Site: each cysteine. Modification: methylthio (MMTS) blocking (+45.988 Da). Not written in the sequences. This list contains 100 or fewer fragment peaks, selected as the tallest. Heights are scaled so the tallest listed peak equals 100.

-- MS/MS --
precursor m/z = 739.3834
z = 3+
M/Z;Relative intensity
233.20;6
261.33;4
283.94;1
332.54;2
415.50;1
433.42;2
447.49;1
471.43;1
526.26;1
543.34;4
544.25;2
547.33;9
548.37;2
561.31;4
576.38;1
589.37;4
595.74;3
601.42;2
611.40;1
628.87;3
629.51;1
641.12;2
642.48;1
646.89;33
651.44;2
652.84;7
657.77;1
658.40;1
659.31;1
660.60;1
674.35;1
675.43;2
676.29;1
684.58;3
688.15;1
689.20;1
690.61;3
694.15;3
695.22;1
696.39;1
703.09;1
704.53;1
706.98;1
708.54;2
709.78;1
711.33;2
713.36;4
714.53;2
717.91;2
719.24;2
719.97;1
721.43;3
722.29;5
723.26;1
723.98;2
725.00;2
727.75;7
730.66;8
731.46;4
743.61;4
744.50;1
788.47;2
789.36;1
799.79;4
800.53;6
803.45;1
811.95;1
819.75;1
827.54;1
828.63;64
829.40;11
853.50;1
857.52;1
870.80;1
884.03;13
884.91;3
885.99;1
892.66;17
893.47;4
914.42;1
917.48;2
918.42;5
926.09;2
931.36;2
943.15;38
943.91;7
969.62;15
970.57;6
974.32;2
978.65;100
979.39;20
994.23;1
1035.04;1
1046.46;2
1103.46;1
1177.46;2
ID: FIATQGLPSVVEFNHETAQK
Chance of being right: 0.99
Modified residues: none | Formula: C100H154N26O31 | Error: +0.5 ppm | Bonds covered: 6 of 19 | Protein's organism: Bemisia tabaci | Precursor neutral mass: 2215.128 Da
Marked peaks:
mz,ion
713.36,y6
892.66,y16++
943.15,y17++
978.65,y18++
690.61,y19+++
261.33,b2
433.42,b4
561.31,b5
969.62,y18-H2O++
646.89,y18-H2O+++
543.34,b5-H2O
233.20,a2
828.63,b8 or y15++
544.25,b5-H2O isotope
714.53,y6 isotope

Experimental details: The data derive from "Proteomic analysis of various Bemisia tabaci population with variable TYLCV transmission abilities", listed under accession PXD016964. The origin of the sample is Bemisia tabaci. Experimental condition: material: whole adult insects; medium: cotton seedlings. Enzyme used for proteolysis: trypsin. Instrument = LTQ Orbitrap Velos. Fragment tolerance: 0.5 m/z.